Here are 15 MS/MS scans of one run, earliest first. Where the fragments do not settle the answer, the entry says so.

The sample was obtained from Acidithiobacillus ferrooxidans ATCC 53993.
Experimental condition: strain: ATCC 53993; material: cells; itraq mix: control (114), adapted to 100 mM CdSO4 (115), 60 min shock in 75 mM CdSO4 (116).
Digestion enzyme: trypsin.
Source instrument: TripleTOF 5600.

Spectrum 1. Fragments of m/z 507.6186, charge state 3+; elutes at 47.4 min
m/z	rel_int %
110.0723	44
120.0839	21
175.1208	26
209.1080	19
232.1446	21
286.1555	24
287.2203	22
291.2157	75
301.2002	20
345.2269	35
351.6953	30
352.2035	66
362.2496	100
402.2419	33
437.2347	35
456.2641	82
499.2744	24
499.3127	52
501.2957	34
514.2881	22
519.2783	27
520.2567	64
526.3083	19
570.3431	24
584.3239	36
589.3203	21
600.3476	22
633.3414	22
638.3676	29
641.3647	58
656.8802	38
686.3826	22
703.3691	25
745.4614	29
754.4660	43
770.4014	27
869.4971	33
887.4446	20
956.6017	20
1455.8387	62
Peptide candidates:
1. [iTRAQ4plex]-GNK[iTRAQ4plex]DIGM[Oxidation]VGLGR, 90%
Backbone bonds with an ion: 5 of 11; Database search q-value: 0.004; Species: Acidithiobacillus ferrooxidans
Annotated peaks:
175.1208: y1+
232.1446: y2+
345.2269: y3+
352.2035: b4++
402.2419: y4+
686.3826: b4-NH3+
754.4660: y8-CH4SO+

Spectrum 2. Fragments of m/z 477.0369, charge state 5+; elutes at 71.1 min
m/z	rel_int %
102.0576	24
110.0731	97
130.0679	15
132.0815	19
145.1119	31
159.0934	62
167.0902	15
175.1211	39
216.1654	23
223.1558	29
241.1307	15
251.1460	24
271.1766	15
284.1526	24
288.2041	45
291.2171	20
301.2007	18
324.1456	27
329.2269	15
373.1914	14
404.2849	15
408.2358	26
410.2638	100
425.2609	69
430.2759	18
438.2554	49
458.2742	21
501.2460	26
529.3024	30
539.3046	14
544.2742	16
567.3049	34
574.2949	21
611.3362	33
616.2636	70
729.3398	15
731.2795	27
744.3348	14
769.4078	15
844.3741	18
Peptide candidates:
1. [iTRAQ4plex]-VGHEMLDTRQDDAGTWHIR, 90%
Backbone bonds with an ion: 8 of 18; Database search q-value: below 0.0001; Species: Acidithiobacillus ferrooxidans
Annotated peaks:
110.0731: immonium H
159.0934: immonium W
175.1211: y1+
271.1766: y2-NH3+
284.1526: b4++
288.2041: y2+
301.2007: b2+
324.1456: internal WH
408.2358: y3-NH3+
410.2638: a3+
425.2609: y3+
438.2554: b3+
539.3046: a4+
567.3049: b4+
611.3362: y4+
769.4078: y6+

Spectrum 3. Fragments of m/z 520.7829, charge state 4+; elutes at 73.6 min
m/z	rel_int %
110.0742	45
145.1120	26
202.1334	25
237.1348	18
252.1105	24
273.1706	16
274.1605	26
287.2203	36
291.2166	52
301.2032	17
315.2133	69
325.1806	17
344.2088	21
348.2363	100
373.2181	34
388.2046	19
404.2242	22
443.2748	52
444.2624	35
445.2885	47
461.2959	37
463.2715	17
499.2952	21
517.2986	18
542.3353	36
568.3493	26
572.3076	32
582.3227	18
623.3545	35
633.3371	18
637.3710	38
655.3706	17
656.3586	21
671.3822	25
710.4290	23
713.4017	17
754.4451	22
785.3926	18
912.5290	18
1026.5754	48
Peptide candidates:
1. [iTRAQ4plex]-GIPVGSVVHNVEM[Oxidation]RPGK[iTRAQ4plex], 90%
Backbone bonds with an ion: 9 of 16; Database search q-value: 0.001; Species: Acidithiobacillus ferrooxidans
Annotated peaks:
110.0742: immonium H
202.1334: b1+
237.1348: internal VH
252.1105: internal HN
287.2203: a2+
291.2166: y1+
301.2032: y4++
315.2133: b2+
348.2363: y2+
445.2885: y3+
568.3493: b5+
637.3710: b6-H2O+
713.4017: y11++
754.4451: b7+
1026.5754: y8-CH4SO+

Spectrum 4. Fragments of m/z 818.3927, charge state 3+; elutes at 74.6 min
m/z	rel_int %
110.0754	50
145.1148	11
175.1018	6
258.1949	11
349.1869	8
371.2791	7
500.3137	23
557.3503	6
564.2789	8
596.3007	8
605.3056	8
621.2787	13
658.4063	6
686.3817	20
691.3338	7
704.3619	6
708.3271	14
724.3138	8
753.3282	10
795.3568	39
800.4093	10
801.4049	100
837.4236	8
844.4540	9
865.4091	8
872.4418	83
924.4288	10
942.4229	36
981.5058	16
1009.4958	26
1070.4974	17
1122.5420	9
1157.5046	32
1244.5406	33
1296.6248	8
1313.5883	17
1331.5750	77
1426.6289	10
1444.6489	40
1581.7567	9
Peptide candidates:
1. [iTRAQ4plex]-LLEGEDAHLSSSQFSSGSQSSR, 99%
Backbone bonds with an ion: 17 of 21; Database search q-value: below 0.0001; Species: Homo sapiens
Annotated peaks:
258.1949: b1+
349.1869: y3+
371.2791: b2+
500.3137: b3+
557.3503: b4+
564.2789: y5+
596.3007: b10-H2O++
605.3056: b10++
686.3817: b5+
708.3271: y7+
795.3568: y8+
801.4049: b6+
844.4540: a7+
872.4418: b7+
924.4288: y9-H2O+
942.4229: y9+
981.5058: a8+
1009.4958: b8+
1070.4974: y10+
1157.5046: y11+
1244.5406: y12+
1313.5883: y13-H2O+
1331.5750: y13+
1426.6289: y14-H2O+
1444.6489: y14+
1581.7567: y15+

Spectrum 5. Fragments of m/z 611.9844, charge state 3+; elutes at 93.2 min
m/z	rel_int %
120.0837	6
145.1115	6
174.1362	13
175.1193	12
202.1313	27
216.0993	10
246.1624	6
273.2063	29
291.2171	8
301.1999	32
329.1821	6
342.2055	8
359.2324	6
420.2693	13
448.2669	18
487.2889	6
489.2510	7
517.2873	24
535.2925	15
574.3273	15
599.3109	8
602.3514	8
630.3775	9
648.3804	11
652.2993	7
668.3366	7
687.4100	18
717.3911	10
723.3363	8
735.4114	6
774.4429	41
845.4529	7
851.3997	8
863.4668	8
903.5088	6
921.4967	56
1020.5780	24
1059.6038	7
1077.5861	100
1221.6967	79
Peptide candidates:
1. [iTRAQ4plex]-LEPDSLAIQAYGQER, 90%
Backbone bonds with an ion: 6 of 14; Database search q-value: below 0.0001; Species: Acidithiobacillus ferrooxidans
Annotated peaks:
175.1193: y1+
489.2510: y4+
599.3109: b4+
652.2993: y5+
668.3366: b5-H2O+
723.3363: y6+
851.3997: y7+

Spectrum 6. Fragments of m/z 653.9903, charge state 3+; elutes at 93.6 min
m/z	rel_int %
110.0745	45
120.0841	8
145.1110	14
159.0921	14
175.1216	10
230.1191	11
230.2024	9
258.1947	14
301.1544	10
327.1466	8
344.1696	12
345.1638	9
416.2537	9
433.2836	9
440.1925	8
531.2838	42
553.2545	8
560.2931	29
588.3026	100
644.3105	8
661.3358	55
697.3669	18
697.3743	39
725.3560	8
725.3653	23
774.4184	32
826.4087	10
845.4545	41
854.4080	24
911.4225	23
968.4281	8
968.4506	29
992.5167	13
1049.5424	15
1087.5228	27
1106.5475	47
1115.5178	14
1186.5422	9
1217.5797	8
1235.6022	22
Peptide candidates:
1. [iTRAQ4plex]-LTGDGHEGGFAITGAAWR, 99%
Backbone bonds with an ion: 13 of 17; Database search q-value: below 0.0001
Annotated peaks:
159.0921: immonium W
175.1216: y1+
230.2024: a1+
258.1947: b1+
344.1696: y2-NH3+
416.2537: b3+
531.2838: b4+
560.2931: y5+
588.3026: b5+
644.3105: y6-NH3+
661.3358: y6+
697.3669: a6+
725.3653: b6+
774.4184: y7+
826.4087: a7+
845.4545: y8+
854.4080: b7+
911.4225: b8+
968.4506: b9+
992.5167: y9+
1049.5424: y10+
1087.5228: a10+
1106.5475: y11+
1115.5178: b10+
1186.5422: b11+
1217.5797: y12-H2O+
1235.6022: y12+

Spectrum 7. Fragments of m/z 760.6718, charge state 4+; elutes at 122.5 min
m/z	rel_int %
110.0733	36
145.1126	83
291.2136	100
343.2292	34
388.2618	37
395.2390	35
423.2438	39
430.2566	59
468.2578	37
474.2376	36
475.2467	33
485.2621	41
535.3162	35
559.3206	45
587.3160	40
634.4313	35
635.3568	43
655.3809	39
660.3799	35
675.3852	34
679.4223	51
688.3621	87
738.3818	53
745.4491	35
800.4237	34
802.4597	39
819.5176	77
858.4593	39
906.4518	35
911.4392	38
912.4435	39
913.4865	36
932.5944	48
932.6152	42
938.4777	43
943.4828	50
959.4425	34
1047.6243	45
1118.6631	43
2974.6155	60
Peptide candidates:
1. [iTRAQ4plex]-VVSEEIGM[Oxidation]K[iTRAQ4plex]LESTTLADLGQAK[iTRAQ4plex]K[iTRAQ4plex], 90%
Backbone bonds with an ion: 8 of 22; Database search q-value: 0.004; Species: Acidithiobacillus ferrooxidans
Annotated peaks:
291.2136: y1+
559.3206: b4+
688.3621: b5+
819.5176: y5+
858.4593: b7+
932.6152: y6+
1047.6243: y7+
1118.6631: y8+

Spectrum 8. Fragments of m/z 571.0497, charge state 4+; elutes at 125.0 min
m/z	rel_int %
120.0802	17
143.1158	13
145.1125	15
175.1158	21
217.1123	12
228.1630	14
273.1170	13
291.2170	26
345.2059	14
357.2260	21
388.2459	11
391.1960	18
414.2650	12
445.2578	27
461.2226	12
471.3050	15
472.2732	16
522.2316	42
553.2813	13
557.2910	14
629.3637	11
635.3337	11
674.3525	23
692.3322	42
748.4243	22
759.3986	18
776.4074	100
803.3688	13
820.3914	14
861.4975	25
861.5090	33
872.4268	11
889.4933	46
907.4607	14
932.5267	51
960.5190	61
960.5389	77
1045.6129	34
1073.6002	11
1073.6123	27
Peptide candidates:
1. [iTRAQ4plex]-VRDGFGIAIISTSQGIMTDR, 90%
Backbone bonds with an ion: 9 of 19; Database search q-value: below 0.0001; Species: Acidithiobacillus ferrooxidans
Annotated peaks:
120.0802: immonium F
175.1158: y1+
273.1170: y2-NH3+
391.1960: y3+
445.2578: b7++
522.2316: y4+
692.3322: y6+
759.3986: b6-NH3+
776.4074: b6+
803.3688: y7-NH3+
820.3914: y7+
861.4975: a7+
889.4933: b7+
960.5389: b8+
1045.6129: a9+
1073.6123: b9+

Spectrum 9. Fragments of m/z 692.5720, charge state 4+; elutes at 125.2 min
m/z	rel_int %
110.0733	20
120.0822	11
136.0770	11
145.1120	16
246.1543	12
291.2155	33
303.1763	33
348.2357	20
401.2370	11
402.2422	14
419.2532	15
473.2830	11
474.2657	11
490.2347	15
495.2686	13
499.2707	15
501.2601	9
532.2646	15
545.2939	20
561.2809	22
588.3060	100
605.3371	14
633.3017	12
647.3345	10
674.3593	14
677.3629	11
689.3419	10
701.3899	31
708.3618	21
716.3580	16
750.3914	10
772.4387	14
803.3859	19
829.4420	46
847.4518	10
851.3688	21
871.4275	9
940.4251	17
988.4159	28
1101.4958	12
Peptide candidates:
1. [iTRAQ4plex]-MVDALQFSEEHGEVC[Methylthio]PAQWEK[iTRAQ4plex], 50%
2. [iTRAQ4plex]-MVDALQFSEEHGEVC[Methylthio]PAQWQK[iTRAQ4plex] at M+1, 10%
Annotated peaks, assuming the first:
110.0733: immonium H
120.0822: immonium F
291.2155: y1+
402.2422: y2-H2O+
561.2809: b4+
674.3593: b5+

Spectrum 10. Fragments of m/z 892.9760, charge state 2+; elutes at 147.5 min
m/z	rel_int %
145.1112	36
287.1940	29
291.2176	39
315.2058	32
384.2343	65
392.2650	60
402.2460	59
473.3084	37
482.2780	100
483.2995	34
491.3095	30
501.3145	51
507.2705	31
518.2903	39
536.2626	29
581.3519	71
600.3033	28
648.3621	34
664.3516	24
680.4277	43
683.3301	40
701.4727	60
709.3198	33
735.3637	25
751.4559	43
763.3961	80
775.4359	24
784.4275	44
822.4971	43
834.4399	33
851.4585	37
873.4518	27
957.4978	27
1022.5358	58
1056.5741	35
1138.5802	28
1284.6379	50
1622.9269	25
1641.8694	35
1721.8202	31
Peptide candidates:
1. [iTRAQ4plex]-GLSVFDATC[Methylthio]PLVTK[iTRAQ4plex], 99%
Backbone bonds with an ion: 7 of 13; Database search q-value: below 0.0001; Species: Acidithiobacillus ferrooxidans
Annotated peaks:
291.2176: y1+
384.2343: b3-H2O+
392.2650: y2+
402.2460: b3+
483.2995: b4-H2O+
501.3145: b4+
701.4727: y5+
763.3961: b6+
834.4399: b7+
1022.5358: y8+
1284.6379: y10+

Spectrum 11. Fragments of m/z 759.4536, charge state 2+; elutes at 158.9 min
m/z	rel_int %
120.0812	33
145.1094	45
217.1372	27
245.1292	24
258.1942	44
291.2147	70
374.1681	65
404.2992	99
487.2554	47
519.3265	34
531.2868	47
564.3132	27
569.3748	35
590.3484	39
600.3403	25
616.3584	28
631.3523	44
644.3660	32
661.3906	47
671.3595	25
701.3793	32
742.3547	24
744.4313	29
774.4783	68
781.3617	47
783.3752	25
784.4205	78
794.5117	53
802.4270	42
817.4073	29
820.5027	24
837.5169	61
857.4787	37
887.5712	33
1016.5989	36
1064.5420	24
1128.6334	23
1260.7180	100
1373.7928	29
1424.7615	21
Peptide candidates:
1. [iTRAQ4plex]-LPFEILAADLK[iTRAQ4plex], 99%
Backbone bonds with an ion: 9 of 10; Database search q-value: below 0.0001; Species: Acidithiobacillus ferrooxidans
Annotated peaks:
120.0812: immonium F
145.1094: intact tag
258.1942: b1+
291.2147: y1+
374.1681: internal PFE
404.2992: y2+
519.3265: y3+
590.3484: y4+
631.3523: b4+
644.3660: y5-NH3+
661.3906: y5+
744.4313: b5+
774.4783: y6+
887.5712: y7+
1016.5989: y8+
1260.7180: y10+

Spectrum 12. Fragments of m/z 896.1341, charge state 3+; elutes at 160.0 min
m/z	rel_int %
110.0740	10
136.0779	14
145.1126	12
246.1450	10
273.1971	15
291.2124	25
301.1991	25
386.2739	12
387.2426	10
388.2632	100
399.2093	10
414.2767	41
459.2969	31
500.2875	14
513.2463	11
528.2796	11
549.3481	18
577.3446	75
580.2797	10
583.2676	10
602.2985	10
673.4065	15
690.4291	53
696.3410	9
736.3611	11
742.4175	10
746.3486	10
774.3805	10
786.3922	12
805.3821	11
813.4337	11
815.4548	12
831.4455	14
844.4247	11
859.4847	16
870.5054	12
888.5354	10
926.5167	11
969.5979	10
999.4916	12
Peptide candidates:
1. [iTRAQ4plex]-GVIYLPTVSYSEMNEWTLAPK[iTRAQ4plex], 90%
Backbone bonds with an ion: 8 of 20; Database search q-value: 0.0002; Species: Acidithiobacillus ferrooxidans
Annotated peaks:
136.0779: immonium Y
291.2124: y1+
301.1991: b2+
388.2632: y2+
414.2767: b3+
459.2969: y3+
549.3481: a4+
577.3446: b4+
690.4291: b5+
870.5054: b7-H2O+
888.5354: b7+
969.5979: b8-H2O+

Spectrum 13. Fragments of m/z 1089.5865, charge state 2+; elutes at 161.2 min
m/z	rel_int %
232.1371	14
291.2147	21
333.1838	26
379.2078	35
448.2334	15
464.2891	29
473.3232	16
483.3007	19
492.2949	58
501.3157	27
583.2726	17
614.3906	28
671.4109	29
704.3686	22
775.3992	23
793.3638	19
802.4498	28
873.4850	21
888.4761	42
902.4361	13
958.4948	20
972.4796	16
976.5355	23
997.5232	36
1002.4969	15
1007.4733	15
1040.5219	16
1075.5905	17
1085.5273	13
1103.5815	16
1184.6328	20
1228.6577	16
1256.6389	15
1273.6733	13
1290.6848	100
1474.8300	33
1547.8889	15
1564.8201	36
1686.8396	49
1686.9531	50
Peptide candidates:
1. [iTRAQ4plex]-VGSLLGMAETVSGSLQAAAK[iTRAQ4plex], 90%
Backbone bonds with an ion: 8 of 19; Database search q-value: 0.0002; Species: Acidithiobacillus ferrooxidans
Annotated peaks:
291.2147: y1+
483.3007: b4-H2O+
501.3157: b4+
614.3906: b5+
671.4109: b6+
802.4498: b7+
873.4850: b8+
976.5355: y9+
1075.5905: y10+
1103.5815: b10+
1184.6328: b11-H2O+
1564.8201: y15+

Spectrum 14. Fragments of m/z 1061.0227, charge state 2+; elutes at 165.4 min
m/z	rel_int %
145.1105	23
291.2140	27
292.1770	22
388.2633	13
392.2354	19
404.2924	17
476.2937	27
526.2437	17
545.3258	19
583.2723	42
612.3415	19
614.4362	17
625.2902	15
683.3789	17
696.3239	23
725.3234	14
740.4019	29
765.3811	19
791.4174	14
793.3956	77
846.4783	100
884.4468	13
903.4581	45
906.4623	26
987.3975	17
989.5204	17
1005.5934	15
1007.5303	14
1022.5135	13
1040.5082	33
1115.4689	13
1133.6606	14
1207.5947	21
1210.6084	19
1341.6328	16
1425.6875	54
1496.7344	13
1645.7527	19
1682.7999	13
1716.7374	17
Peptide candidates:
1. [iTRAQ4plex]-FIAC[Methylthio]APGFYDPVLYAAGR, 90%
Backbone bonds with an ion: 6 of 17; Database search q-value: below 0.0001; Species: Acidithiobacillus ferrooxidans
Annotated peaks:
292.1770: b1+
476.2937: b3+
625.2902: b4+
696.3239: b5+
765.3811: a6+
793.3956: b6+
846.4783: y8+
1425.6875: y13+
1496.7344: y14+
1645.7527: y15+

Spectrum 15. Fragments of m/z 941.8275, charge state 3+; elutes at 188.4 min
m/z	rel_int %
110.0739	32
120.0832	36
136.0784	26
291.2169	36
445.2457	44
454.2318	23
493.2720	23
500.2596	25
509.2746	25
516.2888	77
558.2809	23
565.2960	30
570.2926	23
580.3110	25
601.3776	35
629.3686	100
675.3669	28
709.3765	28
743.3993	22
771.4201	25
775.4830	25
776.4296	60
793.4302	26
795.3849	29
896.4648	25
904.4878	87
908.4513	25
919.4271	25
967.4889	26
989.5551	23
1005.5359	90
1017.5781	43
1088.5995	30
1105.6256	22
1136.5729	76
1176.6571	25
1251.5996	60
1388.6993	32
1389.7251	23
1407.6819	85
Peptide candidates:
1. [iTRAQ4plex]-TAQALFQLAQSLGVDMPITEQVYR, 90%
Backbone bonds with an ion: 13 of 23; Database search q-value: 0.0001; Species: Acidithiobacillus ferrooxidans
Annotated peaks:
120.0832: immonium F
136.0784: immonium Y
445.2457: b3+
516.2888: b4+
565.2960: y4+
601.3776: a5+
629.3686: b5+
776.4296: b6+
795.3849: y6+
904.4878: b7+
1005.5359: y8+
1017.5781: b8+
1088.5995: b9+
1136.5729: y9+
1251.5996: y10+
1407.6819: y12+